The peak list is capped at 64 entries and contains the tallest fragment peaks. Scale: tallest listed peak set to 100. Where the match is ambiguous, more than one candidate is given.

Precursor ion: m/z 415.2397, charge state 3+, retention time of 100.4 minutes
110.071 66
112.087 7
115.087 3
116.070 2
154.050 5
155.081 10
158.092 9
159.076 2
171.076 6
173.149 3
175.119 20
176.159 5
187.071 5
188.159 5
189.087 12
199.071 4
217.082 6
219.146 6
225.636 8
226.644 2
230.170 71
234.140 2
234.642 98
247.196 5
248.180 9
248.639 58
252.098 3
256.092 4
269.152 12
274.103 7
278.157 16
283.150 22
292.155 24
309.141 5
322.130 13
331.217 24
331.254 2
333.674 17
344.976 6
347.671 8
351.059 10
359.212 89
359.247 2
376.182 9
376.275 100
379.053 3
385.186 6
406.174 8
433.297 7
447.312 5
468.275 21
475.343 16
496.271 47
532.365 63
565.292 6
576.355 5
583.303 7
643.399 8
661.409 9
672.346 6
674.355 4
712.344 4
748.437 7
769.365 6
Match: [TMT6plex]-EHSEGVK[TMT6plex]
Estimated probability: 99%
Close rivals: nothing close
Modified residues: a TMT 6/10/11-plex tag on the N-terminus and a TMT 6/10/11-plex tag on K7
Molecular formula: C48[13C]8H92N12[15N]2O17
Monoisotopic mass: 1242.6974 Da
Error: -0.1 ppm
Share of listed intensity explained: 69%
Species: Chlamydomonas reinhardtii
Order not shown by the fragments: none
What each peak is:
110.071: immonium H
159.076: EG-CO internal
187.071: EG internal
189.087: SE-CO internal
199.071: SE-H2O internal
217.082: SE internal
230.170: whole tag
248.639: b2++
256.092: SEG-H2O internal
274.103: SEG internal
283.150: b3-H2O++
292.155: b3++
331.217: a1
347.671: b4-H2O++
359.212: b1
359.247: y1-NH3
376.182: b5-H2O++
376.275: y1
385.186: b5++
468.275: a2
475.343: y2
496.271: b2
532.365: y3
565.292: b3-H2O
583.303: b3
643.399: y4-H2O
661.409: y4
712.344: b4
748.437: y5
769.365: b5

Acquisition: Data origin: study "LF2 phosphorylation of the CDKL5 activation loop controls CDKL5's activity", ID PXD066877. The specimen is from Chlamydomonas reinhardtii. The sample: method: TMT 6-plex, Q Exactive Plus. Proteins were subjected to digestion with trypsin. The data were collected using HCD fragmentation.